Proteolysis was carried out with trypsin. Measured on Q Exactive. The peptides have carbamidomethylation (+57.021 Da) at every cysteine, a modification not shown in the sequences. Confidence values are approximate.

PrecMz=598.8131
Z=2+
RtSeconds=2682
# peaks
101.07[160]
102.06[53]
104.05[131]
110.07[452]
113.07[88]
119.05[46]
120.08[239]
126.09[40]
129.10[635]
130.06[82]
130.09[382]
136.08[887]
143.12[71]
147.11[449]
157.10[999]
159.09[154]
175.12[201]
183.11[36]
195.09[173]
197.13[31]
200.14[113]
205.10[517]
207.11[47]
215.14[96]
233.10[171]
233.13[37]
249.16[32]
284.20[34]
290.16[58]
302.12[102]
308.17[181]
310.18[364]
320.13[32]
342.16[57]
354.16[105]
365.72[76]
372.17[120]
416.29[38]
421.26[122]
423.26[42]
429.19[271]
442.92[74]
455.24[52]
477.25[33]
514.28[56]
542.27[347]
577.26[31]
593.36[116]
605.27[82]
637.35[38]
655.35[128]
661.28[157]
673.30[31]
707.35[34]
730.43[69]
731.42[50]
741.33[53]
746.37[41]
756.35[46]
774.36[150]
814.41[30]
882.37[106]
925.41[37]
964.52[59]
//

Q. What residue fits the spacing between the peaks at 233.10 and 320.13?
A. For a gap of 87.03, the match is serine (S), with residue mass 87.03.

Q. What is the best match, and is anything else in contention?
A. TMSFHGLIYK
How sure: 99%
Runners-up: none

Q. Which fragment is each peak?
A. 147.11 = y1, 310.18 = y2, 423.26 = y3, 593.36 = y5, 730.43 = y6, 365.72 = y6 2+, 964.52 = y8, 233.10 = b2, 320.13 = b3, 661.28 = b6, 774.36 = b7, 129.10 = y1-H2O, 130.09 = y1-NH3, 302.12 = b3-H2O, 756.35 = b7-H2O, 205.10 = a2, 746.37 = a7, 195.09 = internal HG, 284.20 = internal GLI, 308.17 = internal HGL, 342.16 = internal FHG, 354.16 = internal SFH-H2O, 372.17 = internal SFH, 421.26 = internal HGLI, 429.19 = internal SFHG, 455.24 = internal FHGL, 104.05 = Imm-M, 110.07 = Imm-H, 120.08 = Imm-F, 136.08 = Imm-Y